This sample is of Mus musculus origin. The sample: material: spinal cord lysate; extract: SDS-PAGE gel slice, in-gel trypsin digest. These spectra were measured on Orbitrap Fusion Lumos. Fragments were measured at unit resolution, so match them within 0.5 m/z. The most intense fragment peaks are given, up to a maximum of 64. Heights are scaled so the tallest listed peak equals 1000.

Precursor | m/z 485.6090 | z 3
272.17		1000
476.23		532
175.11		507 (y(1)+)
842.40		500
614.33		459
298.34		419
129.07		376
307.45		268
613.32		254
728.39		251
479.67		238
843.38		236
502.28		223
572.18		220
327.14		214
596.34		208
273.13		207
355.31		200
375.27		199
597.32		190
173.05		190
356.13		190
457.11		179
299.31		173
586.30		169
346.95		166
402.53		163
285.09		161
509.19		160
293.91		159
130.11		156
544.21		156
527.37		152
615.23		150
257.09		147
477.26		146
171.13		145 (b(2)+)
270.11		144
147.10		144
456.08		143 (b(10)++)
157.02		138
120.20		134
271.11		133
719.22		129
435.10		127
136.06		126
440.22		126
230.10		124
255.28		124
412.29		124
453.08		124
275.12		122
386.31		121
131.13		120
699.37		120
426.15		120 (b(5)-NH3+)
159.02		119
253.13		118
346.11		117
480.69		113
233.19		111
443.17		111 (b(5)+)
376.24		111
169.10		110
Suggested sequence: [+42.0106]-GAKGSPVSALQNKR - 35%; GAK[+42.0106]GSPVSALQNKR - 30%; GAKGSPVSALQNK[+42.0106]R - 10%; QVTQRNPVEQKK - 5%
Measured neutral mass: 1453.805 Da